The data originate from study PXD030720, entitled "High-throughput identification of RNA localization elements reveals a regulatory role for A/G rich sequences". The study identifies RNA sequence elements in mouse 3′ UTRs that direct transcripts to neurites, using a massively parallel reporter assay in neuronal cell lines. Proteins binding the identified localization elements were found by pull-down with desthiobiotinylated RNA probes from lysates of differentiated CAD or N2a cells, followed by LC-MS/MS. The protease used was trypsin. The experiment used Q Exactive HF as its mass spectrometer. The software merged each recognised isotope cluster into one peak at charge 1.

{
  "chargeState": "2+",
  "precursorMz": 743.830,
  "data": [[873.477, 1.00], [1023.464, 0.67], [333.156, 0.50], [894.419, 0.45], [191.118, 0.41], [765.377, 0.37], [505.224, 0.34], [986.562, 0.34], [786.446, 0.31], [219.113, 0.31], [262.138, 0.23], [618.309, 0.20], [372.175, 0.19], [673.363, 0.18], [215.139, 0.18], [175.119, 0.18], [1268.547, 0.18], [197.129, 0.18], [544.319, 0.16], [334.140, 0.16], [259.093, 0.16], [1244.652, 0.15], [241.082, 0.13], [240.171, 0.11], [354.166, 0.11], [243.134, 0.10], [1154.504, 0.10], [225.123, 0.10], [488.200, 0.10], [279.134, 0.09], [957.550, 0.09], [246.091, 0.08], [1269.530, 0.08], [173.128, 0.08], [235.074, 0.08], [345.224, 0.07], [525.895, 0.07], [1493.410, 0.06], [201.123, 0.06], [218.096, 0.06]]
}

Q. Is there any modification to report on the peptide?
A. Negative.

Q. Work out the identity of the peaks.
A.
- 262.138: y2
- 505.224: y4
- 618.309: y5
- 765.377: y6
- 894.419: y7
- 1023.464: y8
- 1154.504: y9
- 1268.547: y10
- 219.113: b2
- 333.156: b3
- 488.200: y4-NH3
- 191.118: a2
- 218.096: internal-NM-CO
- 241.082: internal-EE-H2O
- 246.091: internal-NM
- 259.093: internal-EE

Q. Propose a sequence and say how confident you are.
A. FANMEEFINEDK
Confidence: 0.99
Close rivals: -

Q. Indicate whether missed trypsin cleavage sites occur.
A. No missed cleavages.

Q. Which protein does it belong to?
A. NEDD4-binding protein 2-like 2 (N4bp2, F8VQG7), residues 1236 to 1247.

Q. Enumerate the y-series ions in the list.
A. y2, y4, y5, y6, y7, y8, y9 and y10.

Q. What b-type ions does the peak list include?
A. b2 and b3.